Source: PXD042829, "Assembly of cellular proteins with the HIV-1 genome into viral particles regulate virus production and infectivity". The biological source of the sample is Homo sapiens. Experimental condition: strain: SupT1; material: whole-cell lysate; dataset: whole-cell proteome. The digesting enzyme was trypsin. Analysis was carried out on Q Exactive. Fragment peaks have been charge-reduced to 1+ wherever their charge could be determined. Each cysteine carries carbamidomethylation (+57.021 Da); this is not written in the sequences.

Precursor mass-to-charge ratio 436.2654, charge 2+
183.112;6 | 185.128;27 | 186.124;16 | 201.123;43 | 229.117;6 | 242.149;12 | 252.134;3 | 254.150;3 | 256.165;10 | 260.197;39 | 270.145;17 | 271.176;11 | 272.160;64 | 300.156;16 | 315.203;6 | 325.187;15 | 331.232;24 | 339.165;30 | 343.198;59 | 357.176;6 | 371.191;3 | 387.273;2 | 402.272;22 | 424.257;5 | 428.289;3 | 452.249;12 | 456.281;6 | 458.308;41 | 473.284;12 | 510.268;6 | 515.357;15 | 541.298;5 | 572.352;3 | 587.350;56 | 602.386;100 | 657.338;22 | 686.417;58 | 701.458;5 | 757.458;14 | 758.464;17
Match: [+26.0157]-SGVSLAALK
Match probability: 85%
Not ruled out: n/a
Modifications: an acetaldehyde adduct on the N-terminus
Theoretical neutral mass: 870.5175 Da
Cleavages seen: 6 of 8
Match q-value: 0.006
Order not shown by the fragments: S1-G2, L8-K9
Peak labels:
242.15 a3+
252.13 b3-H2O+
254.15 internal SLA-H2O
256.17 internal LAA
260.20 y2+
270.15 b3+
272.16 internal SLA
331.23 y3+
339.17 b4-H2O+
343.20 internal SLAA
357.18 b4+
402.27 y4+
452.25 b5-H2O+
515.36 y5+
541.30 b6+
602.39 y6+
701.46 y7+